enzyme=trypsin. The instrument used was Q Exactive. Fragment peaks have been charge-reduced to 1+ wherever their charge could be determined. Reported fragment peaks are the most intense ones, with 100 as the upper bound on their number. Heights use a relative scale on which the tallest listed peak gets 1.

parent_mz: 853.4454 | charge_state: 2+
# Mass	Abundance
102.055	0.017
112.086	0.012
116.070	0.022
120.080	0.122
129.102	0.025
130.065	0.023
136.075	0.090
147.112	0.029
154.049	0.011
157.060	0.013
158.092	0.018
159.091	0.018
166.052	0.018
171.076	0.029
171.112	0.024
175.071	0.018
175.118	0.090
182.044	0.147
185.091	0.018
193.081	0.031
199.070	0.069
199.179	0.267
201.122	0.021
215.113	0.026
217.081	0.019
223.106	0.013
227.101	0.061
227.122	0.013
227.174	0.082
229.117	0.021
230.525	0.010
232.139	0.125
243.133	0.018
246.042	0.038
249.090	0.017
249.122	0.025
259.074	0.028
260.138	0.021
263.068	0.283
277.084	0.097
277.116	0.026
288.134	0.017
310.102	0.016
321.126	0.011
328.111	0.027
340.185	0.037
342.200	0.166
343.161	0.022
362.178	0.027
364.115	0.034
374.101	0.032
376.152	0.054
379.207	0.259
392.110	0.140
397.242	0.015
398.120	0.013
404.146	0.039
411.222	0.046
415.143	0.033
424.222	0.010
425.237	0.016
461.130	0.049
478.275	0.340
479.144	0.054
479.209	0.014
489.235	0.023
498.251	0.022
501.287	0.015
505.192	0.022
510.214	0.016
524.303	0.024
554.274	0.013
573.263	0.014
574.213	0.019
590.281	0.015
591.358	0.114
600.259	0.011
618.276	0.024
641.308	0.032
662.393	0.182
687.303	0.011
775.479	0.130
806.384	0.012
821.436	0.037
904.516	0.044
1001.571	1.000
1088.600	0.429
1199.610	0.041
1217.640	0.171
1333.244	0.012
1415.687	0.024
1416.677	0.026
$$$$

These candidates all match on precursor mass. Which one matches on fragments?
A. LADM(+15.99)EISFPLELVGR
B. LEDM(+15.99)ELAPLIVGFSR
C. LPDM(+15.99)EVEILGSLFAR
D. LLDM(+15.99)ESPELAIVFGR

D fits best. Matched ions (b and y): 2 for A, 3 for B, 1 for C and 16 for D.

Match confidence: near certain, 99%
Interpreted peaks: 175.12 = y1, 232.14 = y2, 379.21 = y3, 478.28 = y4, 591.36 = y5, 662.39 = y6, 775.48 = y7, 904.52 = y8, 1001.57 = y9, 501.29 = y9²⁺, 1088.60 = y10, 1217.64 = y11, 227.17 = b2, 342.20 = b3, 489.24 = b4, 618.28 = b5, 158.09 = y1-NH3, 215.11 = y2-NH3, 362.18 = y3-NH3, 425.24 = b4-CH4SO, 554.27 = b5-CH4SO, 641.31 = b6-CH4SO, 687.30 = b6-H2O, 199.18 = a2, 590.28 = a5, 821.44 = parent-CH4SO²⁺, 185.09 = SP internal, 199.07 = ES-H2O internal, 201.12 = LD-CO internal, 217.08 = ES internal, 227.10 = PE internal, 229.12 = LD internal, 243.13 = EL internal, 249.09 = M(+15.99)E-CO internal, 259.07 = M(+15.99)E-H2O internal, 263.07 = DM(+15.99) internal, 277.08 = M(+15.99)E internal, 340.19 = PEL internal, 364.12 = M(+15.99)ES internal, 374.10 = DM(+15.99)E-H2O internal, 376.15 = LDM(+15.99) internal, 392.11 = DM(+15.99)E internal, 411.22 = PELA internal, 479.14 = DM(+15.99)ES internal, 505.19 = LDM(+15.99)E internal, 524.30 = PELAI internal, 102.06 = imm. E, 112.09 = imm. R-NH3, 120.08 = imm. F